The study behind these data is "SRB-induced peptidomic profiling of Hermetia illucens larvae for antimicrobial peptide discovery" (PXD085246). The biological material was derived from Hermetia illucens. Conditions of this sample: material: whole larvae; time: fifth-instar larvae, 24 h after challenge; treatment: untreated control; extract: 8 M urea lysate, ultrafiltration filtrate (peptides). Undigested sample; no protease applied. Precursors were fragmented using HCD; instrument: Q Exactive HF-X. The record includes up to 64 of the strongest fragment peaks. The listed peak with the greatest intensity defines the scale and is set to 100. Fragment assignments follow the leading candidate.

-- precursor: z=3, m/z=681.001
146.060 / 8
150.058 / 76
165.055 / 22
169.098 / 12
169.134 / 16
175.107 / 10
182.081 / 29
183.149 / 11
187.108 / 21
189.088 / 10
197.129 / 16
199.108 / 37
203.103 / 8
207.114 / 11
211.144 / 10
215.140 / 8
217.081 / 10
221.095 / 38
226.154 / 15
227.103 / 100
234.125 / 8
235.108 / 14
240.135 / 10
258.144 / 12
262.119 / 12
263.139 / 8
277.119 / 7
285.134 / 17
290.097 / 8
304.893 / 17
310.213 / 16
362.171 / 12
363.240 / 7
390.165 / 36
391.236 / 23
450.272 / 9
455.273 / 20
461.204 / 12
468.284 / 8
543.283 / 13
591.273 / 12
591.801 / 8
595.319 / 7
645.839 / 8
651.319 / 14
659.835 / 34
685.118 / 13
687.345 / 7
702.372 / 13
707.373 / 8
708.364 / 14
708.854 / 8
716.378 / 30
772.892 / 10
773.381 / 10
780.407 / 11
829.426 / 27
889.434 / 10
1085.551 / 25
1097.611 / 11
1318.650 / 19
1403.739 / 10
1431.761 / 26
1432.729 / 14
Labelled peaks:
- 150.06: y_1
- 221.10: y_2
- 390.17: int. PEY
- 455.27: b_4
- 461.20: int. PEYA
- 595.32: b_10^2
- 651.32: b_11-17^2
- 659.84: b_11^2
- 707.37: b_12-18^2
- 716.38: b_12^2
- 829.43: b_7
- 1318.65: b_11
- 1403.74: a_12
- 1431.76: b_12
Peptide: ARQVKMDVNFEIPEYAM
Match confidence: probable
Molecular formula: C90H141N23O27S2 | Calculated monoisotopic mass: 2039.9809 Da | Intensity explained: 33% | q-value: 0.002 | Observed mass: 2039.981 Da | Order taken from the database: A1-V4, K5-D7, V8-F10, P13-Y15